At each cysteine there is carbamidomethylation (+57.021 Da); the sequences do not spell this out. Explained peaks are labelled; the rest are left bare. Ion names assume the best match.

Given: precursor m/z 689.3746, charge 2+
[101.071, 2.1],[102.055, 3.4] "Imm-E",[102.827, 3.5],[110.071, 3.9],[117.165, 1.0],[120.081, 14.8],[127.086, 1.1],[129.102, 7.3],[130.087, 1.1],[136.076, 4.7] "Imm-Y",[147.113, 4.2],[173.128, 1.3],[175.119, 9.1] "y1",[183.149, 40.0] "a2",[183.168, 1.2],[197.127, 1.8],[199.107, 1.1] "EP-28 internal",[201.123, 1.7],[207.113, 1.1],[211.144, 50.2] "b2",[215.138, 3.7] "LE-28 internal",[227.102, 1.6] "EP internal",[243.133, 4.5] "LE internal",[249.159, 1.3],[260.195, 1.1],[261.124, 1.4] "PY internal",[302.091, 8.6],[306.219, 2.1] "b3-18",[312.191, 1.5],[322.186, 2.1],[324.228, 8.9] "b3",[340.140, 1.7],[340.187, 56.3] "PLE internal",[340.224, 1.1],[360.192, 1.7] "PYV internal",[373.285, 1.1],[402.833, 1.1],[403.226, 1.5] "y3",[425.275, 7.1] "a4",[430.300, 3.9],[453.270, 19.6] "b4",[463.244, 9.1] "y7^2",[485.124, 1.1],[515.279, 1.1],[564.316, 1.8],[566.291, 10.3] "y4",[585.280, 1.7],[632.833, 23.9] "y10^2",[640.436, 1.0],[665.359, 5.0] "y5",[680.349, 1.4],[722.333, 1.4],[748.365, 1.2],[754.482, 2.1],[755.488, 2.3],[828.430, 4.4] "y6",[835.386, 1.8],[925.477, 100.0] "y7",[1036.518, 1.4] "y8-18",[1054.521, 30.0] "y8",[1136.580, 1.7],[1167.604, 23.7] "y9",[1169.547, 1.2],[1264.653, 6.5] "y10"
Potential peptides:
#1 IPLEPYVYVER (firm)
Modifications: none
Formula: C66H100N14O18
Mass error: +0.5 ppm
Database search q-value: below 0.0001
Protein: F-box/LRR-repeat protein At3g48880 (At3g48880, Q9M2Z5)
Protein positions: 69-79
Measured neutral mass: 1376.735 Da
Probably mixed in: FSGGSHGFVVGHICPEAQEGGPIGLIK (4+), giving y1 (147.113); y2 (260.195); y4 (430.300); y6 (640.436); y8 (754.482); b12 (1169.547)

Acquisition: Organism(s): Arabidopsis thaliana. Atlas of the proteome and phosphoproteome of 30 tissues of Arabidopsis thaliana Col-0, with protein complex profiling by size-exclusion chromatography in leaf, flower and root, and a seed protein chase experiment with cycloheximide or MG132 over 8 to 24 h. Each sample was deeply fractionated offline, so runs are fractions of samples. Experimental condition: strain: Columbia-0; genotype: wild type. Digestion enzyme: trypsin. How were the spectra acquired? On Q Exactive HF, using HCD.